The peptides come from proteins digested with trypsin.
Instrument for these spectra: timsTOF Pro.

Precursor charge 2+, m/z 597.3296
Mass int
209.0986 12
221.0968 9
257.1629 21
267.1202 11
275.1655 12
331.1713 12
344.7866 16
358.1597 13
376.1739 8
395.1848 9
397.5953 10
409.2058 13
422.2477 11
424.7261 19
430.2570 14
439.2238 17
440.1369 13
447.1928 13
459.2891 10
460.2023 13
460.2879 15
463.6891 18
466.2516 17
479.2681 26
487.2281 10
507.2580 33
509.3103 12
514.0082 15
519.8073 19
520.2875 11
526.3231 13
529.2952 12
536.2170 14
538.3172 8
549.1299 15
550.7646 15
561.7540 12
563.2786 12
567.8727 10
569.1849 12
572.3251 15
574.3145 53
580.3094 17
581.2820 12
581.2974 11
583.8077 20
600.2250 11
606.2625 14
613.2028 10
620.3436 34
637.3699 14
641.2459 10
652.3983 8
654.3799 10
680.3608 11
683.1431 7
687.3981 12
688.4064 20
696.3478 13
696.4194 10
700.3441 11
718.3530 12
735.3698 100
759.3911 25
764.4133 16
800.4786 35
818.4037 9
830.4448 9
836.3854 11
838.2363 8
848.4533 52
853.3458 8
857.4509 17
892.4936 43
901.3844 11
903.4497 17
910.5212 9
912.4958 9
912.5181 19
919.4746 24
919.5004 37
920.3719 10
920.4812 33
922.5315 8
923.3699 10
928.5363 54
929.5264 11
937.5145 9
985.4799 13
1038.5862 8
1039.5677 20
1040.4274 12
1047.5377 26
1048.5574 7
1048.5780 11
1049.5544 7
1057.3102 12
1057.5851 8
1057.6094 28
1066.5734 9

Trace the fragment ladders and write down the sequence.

Precursor m/z 597.3296, charge 2+, neutral mass 1192.645 Da.

The y series is read from the C-terminus and starts from water plus a proton (19.018):
y2 275.1655: +256.1477 = perhaps K + Q (order unknown)
y4 459.2891: +184.1236 = perhaps A + L/I (order unknown)
y5 574.3145: +115.0254 = D
y6 687.3981: +113.0836 = L/I
y7 800.4786: +113.0805 = L/I
y8 928.5363: +128.0577 = Q
From: last y ion; to: whole peptide (MH+); difference: 265.12 = perhaps H + Q (order unknown)

b ions read from the N-terminal end; the starting point is a proton (1.007):
b(n) 507.2580: +506.2507 = an open gap
b(n) 620.3436: +113.0856 = L/I
b(n) 735.3698: +115.0262 = D
b(n) 848.4533: +113.0835 = L/I
b(n) 919.5004: +71.0471 = A
Subtracting water and the last b ion from MH+: 256.14 = perhaps K + Q (order unknown)

Putting the steps together: <265.12>QLLDLA<256.1477>. This is not a full sequence. L is written for L/I.

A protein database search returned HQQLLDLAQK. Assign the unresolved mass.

Gap 265.12 -> HQ (265.117)
Gap 256.1477 -> QK (256.154)
The whole peptide comes to 1192.656 Da, against 1192.645 measured.

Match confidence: 99%
Fragment matches: {"735.3698": "b6", "928.5363": "y8", "574.3145": "y5", "848.4533": "b7", "919.5004": "b8", "800.4786": "y7", "620.3436": "b5", "507.2580": "b4", "1047.5377": "b9", "479.2681": "a4", "1039.5677": "y9-NH3", "424.7261": "b7 2+", "275.1655": "y2", "718.3530": "b6-NH3", "687.3981": "y6", "520.2875": "y9-NH3 2+", "459.2891": "y4", "830.4448": "b7-H2O", "910.5212": "y8-H2O", "1038.5862": "y9-H2O", "376.1739": "b3-H2O"}